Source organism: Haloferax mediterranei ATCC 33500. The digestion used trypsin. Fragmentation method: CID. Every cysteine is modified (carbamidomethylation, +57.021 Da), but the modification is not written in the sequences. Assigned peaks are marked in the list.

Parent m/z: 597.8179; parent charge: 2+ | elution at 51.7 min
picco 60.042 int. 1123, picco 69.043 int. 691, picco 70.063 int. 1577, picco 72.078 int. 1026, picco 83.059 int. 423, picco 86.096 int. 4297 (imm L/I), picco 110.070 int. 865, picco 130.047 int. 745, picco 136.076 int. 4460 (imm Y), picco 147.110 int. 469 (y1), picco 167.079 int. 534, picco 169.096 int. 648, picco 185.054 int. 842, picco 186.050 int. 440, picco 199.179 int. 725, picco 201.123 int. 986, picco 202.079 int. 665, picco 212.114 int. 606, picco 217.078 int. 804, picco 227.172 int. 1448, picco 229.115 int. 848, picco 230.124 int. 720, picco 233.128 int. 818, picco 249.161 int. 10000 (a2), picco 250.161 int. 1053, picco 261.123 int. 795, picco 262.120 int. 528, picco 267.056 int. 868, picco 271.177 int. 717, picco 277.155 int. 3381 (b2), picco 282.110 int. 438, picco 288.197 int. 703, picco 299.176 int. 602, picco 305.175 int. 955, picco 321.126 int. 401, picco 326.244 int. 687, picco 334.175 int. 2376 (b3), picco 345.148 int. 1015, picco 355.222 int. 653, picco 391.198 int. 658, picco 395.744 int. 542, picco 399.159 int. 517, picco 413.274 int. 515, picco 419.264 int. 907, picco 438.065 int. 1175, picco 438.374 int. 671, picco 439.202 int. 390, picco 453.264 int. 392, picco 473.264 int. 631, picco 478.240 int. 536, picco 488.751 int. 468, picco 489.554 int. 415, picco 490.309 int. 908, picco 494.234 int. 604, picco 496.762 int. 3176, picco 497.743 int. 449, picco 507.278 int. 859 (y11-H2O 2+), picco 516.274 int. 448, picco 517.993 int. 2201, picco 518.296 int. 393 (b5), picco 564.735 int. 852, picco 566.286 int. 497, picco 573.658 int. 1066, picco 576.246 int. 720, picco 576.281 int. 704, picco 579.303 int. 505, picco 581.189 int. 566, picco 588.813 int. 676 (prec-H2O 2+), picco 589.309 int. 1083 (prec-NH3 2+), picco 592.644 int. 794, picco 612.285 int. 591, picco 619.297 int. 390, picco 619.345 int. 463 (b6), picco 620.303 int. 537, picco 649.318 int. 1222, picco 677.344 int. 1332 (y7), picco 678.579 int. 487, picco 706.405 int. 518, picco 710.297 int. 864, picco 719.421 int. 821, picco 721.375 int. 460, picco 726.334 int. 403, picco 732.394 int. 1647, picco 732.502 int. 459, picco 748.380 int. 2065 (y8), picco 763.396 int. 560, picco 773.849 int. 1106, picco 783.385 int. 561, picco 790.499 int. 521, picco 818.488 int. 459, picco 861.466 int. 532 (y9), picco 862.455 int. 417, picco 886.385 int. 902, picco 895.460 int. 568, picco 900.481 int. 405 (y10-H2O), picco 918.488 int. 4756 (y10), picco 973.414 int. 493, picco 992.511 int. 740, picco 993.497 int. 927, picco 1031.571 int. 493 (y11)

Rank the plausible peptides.
YLGLATDGVGTK
Probability: 90%

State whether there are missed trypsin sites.
There are none.